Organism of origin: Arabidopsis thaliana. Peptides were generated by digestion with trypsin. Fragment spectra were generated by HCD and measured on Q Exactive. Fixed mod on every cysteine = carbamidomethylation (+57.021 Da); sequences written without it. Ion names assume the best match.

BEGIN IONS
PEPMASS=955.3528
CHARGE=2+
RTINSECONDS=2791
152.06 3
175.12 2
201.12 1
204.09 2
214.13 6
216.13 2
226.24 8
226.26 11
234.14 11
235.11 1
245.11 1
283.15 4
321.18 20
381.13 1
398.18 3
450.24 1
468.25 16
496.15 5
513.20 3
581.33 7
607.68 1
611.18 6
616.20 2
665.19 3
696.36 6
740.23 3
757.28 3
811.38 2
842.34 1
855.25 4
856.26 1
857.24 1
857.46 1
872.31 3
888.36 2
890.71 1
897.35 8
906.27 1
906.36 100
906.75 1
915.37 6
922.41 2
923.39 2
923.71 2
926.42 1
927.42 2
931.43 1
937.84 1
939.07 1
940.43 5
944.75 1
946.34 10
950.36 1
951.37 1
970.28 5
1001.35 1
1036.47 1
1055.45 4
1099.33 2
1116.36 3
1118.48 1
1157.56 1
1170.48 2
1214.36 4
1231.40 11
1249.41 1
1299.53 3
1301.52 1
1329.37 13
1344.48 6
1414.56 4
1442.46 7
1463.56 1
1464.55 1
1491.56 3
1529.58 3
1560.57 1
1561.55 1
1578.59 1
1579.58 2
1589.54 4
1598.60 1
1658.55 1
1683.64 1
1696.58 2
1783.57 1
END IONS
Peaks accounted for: 234.14 y2, 321.18 y3, 468.25 y4, 581.33 y5, 696.36 y6, 811.38 y7, 940.43 y8, 1055.45 y9, 1170.48 y10, 1299.53 y11, 1414.56 y12, 1529.58 y13, 1696.58 y14, 214.13 b2, 381.13 b3, 496.15 b4, 611.18 b5, 740.23 b6, 855.25 b7, 970.28 b8, 1099.33 b9, 1214.36 b10, 607.68 b10^2, 1329.37 b11, 665.19 b11^2, 1442.46 b12, 1589.54 b13, 216.13 y2-H2O, 450.24 y4-H2O, 922.41 y8-H2O, 1598.60 y14-H3PO4, 283.15 b3-H3PO4, 398.18 b4-H3PO4, 513.20 b5-H3PO4, 757.28 b7-H3PO4, 872.31 b8-H3PO4, 1001.35 b9-H3PO4, 1116.36 b10-H3PO4, 1231.40 b11-H3PO4, 616.20 b11-H3PO4^2, 1344.48 b12-H3PO4, 1491.56 b13-H3PO4, 1578.59 b14-H3PO4, 1658.55 b14-H2O, 906.36 prec-H3PO4^2, 946.34 prec-H2O^2, 235.11 internal-FS, 1579.58 b14-H3PO4 13C
Possible identities:
1. RGS[Phospho]DDEDDEDDIFSSK - firm, 99%
Molecular formula: C72H109N20O39P
Calculated mass: 1908.6898 Da
Precursor error: +0.6 ppm
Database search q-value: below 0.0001
Order not shown by the fragments: R1-G2, S15-K16